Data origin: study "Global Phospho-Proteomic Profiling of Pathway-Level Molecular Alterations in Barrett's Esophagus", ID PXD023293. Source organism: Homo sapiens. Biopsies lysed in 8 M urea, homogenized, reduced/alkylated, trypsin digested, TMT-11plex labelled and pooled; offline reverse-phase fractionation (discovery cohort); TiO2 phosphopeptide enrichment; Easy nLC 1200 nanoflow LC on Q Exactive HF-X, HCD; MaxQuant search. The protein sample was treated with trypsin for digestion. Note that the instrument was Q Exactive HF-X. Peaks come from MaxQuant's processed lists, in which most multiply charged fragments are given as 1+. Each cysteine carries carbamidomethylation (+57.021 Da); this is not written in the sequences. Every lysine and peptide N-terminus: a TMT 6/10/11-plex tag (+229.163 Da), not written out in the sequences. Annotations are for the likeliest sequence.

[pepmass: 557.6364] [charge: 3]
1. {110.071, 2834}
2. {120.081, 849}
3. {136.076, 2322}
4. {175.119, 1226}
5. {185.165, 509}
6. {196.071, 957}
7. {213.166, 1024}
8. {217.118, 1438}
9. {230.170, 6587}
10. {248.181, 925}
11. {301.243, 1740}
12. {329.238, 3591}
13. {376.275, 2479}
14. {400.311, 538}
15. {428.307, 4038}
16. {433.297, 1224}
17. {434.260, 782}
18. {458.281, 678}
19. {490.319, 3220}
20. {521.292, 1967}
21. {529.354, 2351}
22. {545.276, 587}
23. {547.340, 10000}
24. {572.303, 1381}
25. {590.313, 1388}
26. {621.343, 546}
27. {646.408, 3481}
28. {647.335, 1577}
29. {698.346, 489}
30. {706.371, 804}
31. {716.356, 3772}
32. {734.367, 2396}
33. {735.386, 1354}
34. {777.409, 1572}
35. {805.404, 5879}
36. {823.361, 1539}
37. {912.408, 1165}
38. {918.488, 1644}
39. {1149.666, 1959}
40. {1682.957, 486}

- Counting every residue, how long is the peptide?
  9 amino acid residues.

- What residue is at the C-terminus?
  That is lysine (K).

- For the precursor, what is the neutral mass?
  The calculation (m/z − 1.00728) × 3 returns 1669.887 Da.

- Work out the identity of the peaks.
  {"y1+": 376.275, "y2+": 490.319, "y3+": 646.408, "b5+": 912.408, "imm(Y)": 136.076, "tag ion": 230.170}

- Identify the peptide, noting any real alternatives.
  1. EM[+15.9949]YQDLRNK | 0.98

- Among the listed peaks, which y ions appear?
  y1, y2 and y3.

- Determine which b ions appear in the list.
  b5.

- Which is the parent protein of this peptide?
  Germinal-center associated nuclear protein (MCM3AP, O60318), residues 788 to 796.

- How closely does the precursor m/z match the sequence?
  The expected m/z is 557.6361, making the error +0.6 ppm.